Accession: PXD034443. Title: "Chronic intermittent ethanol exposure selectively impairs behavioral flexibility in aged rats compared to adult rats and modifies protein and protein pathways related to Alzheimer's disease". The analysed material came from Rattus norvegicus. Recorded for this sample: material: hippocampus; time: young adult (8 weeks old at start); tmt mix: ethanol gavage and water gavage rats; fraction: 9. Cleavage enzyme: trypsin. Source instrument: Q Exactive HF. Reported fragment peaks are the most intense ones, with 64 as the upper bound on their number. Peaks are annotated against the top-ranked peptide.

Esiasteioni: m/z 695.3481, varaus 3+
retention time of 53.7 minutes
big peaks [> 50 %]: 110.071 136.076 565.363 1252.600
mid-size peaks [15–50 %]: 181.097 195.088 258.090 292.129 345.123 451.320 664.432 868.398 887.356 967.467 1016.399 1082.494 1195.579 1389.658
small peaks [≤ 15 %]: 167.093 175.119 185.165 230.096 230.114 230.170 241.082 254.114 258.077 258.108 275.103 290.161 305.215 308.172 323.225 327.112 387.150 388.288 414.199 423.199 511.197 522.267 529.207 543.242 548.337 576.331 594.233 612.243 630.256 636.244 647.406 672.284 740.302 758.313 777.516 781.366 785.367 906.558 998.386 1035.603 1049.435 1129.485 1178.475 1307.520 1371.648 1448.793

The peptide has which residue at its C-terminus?
Lysine (K).

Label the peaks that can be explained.
451.320 y1 +K[TMTpro], 565.363 y2 +N, 664.432 y3 +V, 777.516 y4 +L, 906.558 y5 +E, 1035.603 y6 +E, 1448.793 y10, 292.129 b2 +YQ, 636.244 b5 +PC[Carbamidomethyl]S, 1049.435 b9, 1178.475 b10 +E, 1307.520 b11 +E, 548.337 y2-NH3, 647.406 y3-NH3, 275.103 b2-NH3, 327.112 internal-PC[Carbamidomethyl]S-H2O, 345.123 internal-PC[Carbamidomethyl]S, 387.150 internal-QEE, 414.199 internal-PSTQ, 529.207 internal-PC[Carbamidomethyl]SPS, 543.242 internal-PSTQE, 630.256 internal-PC[Carbamidomethyl]SPST, 672.284 internal-PSTQEE, 136.076 imm. Y, 305.215 intact tag

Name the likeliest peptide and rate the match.
YQPC[Carbamidomethyl]SPSTQEELVNK[TMTpro], 0.99